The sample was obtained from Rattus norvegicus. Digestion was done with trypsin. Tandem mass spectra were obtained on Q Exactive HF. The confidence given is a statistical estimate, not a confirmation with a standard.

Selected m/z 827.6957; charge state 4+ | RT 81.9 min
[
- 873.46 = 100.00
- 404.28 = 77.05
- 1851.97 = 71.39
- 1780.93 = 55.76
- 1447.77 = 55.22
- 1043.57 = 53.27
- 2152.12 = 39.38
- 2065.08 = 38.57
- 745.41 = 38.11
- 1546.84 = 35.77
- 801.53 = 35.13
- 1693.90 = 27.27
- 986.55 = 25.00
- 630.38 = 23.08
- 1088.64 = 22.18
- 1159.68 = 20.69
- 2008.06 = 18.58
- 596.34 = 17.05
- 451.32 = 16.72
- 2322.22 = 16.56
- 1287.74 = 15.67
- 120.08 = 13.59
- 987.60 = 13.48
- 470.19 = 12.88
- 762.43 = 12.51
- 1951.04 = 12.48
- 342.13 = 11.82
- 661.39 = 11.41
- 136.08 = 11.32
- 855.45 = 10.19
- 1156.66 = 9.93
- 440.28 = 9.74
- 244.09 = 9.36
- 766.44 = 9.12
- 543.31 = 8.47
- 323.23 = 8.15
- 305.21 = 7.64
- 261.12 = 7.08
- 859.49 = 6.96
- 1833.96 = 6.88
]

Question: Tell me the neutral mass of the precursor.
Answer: 3306.754 Da. Working: subtract the proton mass 1.00728 from the m/z, then multiply by 4.

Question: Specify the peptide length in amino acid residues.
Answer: Length: 26 residues.

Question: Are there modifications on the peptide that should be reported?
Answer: Yes, it carries a TMTpro tag on the N-terminus, carbamidomethylation on C17 and a TMTpro tag on K24.

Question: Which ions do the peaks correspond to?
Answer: 801.53 -> y4, 987.60 -> y6, 1088.64 -> y7, 1159.68 -> y8, 1287.74 -> y9, 1447.77 -> y10, 1546.84 -> y11, 1693.90 -> y12, 1780.93 -> y13, 1851.97 -> y14, 1951.04 -> y15, 2008.06 -> y16, 2065.08 -> y17, 2152.12 -> y18, 2322.22 -> y20, 404.28 -> b1, 630.38 -> b3, 745.41 -> b4, 873.46 -> b5, 986.55 -> b6, 1043.57 -> b7, 1156.66 -> b8, 1833.96 -> y14-H2O, 855.45 -> b5-H2O, 244.09 -> internal DQ, 342.13 -> internal PED, 470.19 -> internal PEDQ, 120.08 -> F immonium, 305.21 -> whole tag

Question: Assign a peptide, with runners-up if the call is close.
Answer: [TMTpro]-VPEDQIGLSGGVASFVC[Carbamidomethyl]QATGEPK[TMTpro]PR (0.99)

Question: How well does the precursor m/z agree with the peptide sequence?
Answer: Theoretical m/z = 827.6955, thus error = +0.3 ppm.

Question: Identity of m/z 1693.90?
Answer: At m/z 1693.90 the ion is y12, which denotes the last 12 residues (FVCQATGEPKPR), charge 1+.